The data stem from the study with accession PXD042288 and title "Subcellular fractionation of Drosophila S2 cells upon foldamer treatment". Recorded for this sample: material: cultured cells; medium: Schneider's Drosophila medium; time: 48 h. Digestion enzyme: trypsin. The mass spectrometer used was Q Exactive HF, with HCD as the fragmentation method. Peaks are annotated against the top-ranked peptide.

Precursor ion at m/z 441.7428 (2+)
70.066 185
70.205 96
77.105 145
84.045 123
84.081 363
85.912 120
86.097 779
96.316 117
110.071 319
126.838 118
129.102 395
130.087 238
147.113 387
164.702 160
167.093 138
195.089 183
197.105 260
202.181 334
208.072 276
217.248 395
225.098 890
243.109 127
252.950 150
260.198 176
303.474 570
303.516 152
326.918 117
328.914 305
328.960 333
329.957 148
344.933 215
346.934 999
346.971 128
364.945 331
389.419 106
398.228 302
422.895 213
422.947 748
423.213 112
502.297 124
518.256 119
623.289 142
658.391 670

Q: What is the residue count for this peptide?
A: Residues: 8.

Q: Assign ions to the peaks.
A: {"147.113": "y1 +K", "260.198": "y2 +L", "502.297": "y4 +NQ", "658.391": "y6 +GV", "398.228": "y7++ +H", "225.098": "b2 +SH", "623.289": "b6", "129.102": "y1-H2O", "130.087": "y1-NH3", "197.105": "a2", "84.045": "imm Q-NH3", "84.081": "imm K-NH3", "86.097": "imm L/I", "110.071": "imm H"}

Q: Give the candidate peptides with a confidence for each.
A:
  SHGVNQLK, near certain, 99%

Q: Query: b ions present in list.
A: b2 and b6.

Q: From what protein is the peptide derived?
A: Large ribosomal subunit protein eL15 (RpL15, O17445), residues 86 to 93.